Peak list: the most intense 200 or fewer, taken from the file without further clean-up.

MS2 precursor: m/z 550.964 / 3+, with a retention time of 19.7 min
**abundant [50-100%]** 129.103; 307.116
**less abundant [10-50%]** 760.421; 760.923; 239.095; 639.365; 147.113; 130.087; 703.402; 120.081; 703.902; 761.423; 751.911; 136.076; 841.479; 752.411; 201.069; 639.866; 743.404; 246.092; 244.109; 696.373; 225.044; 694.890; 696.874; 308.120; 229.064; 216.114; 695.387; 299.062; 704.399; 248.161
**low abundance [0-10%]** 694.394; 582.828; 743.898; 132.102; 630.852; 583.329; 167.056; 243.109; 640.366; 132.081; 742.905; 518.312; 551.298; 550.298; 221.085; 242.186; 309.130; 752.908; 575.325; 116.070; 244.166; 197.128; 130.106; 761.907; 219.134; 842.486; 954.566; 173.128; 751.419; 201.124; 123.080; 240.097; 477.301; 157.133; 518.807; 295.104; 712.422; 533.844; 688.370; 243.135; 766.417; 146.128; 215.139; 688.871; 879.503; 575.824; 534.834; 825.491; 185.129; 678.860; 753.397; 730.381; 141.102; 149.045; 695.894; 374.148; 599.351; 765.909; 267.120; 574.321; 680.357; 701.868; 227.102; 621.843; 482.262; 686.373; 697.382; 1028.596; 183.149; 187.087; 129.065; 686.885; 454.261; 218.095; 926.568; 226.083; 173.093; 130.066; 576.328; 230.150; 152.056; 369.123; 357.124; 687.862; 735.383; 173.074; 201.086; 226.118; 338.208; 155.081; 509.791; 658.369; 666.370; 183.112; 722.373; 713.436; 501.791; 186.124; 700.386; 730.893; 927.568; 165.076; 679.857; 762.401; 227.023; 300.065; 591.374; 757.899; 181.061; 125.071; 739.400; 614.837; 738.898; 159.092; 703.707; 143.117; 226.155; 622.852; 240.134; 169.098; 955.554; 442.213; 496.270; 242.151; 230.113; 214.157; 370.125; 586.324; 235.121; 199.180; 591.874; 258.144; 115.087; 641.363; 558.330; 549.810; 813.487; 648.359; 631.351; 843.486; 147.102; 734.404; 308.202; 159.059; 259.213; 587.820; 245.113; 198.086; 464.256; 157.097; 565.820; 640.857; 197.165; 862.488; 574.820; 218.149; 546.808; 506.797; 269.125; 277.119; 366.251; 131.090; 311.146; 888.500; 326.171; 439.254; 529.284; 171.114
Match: MNQLERIQRSFTK
Conf.: 99%
Monoisotopic mass: 1649.8672 Da
Intensity explained: 44%
Bond coverage: 10 of 12
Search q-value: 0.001
Protein: Large ribosomal subunit protein bL19 (rplS, A0A0K2GG95)
Location: 1-13
Organism: Nitrospira moscoviensis
Peak annotations: y2-NH3(2+) (116.07) | imm F (120.08) | y1-H2O (129.10) | y1-NH3 (130.09) | y1-H2O M+1 (130.11) | y1-NH3 M+1 (131.09) | y1 (147.11) | a2 (218.10) | b2-NH3 (229.06) | y2-H2O (230.15) | b2 (246.09) | y2 (248.16) | b3-NH3 (357.12) | b3 (374.15) | y4-H2O (464.26) | y4 (482.26) | y8-NH3(2+) (509.79) | y8(2+) (518.31) | y9-NH3(2+) (574.32) | y9-NH3(2+) M+1 (574.82) | y9(2+) (582.83) | y9(2+) M+1 (583.33) | y10-NH3(2+) (630.85) | y10-NH3(2+) M+1 (631.35) | y10(2+) (639.37) | y10(2+) M+1 (639.87) | y10(2+) M+2 (640.37) | y11-H2O(2+) (694.39) | y11-NH3(2+) (694.89) | y11-NH3(2+) M+1 (695.39) | y11-NH3(2+) M+2 (695.89) | y11(2+) (703.40) | y11(2+) M+1 (703.90) | y11(2+) M+2 (704.40) | y12-H2O(2+) (751.42) | y12-NH3(2+) (751.91) | y12-NH3(2+) M+1 (752.41) | y12-NH3(2+) M+2 (752.91) | y12(2+) (760.42) | y12(2+) M+1 (760.92) | y12(2+) M+2 (761.42) | y6 (766.42) | y7-NH3 (862.49) | y7 (879.50)

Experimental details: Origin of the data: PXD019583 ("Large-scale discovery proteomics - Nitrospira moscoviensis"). The analysed material came from Nitrospira moscoviensis. Conditions of this sample: strain: M-1; genome: NZ_CP011801.1; material: cells; medium: NOB mineral salts medium with nitrite; setting: membrane bioreactor, steady state; extract: membrane protein fraction (DDM solubilised). The digesting enzyme was trypsin. Acquired on Q Exactive.